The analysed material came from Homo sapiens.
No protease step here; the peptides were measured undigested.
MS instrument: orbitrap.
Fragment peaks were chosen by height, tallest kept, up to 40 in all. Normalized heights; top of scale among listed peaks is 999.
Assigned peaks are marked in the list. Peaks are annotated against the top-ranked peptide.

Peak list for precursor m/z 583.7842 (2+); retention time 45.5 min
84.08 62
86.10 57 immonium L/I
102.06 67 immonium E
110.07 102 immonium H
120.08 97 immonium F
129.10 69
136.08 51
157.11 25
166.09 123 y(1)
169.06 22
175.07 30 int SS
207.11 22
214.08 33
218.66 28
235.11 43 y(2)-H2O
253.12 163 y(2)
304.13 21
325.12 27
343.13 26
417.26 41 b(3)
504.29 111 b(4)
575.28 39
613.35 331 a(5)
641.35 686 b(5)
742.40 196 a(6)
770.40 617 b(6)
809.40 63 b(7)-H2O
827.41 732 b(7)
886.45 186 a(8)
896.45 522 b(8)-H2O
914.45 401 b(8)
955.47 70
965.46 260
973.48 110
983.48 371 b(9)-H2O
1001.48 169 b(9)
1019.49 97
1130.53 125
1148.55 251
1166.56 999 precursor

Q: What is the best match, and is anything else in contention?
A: RLFSHEGSSF, near certain

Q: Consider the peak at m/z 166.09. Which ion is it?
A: The peak at m/z 166.09 belongs to y(1), i.e. the last residue (F), charge 1+.

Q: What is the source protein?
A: Melanotransferrin (MELTF, P08582), residues 301 to 310.

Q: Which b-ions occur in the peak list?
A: b3, b4, b5, b6, b7, b8 and b9.

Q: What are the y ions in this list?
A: y1 and y2.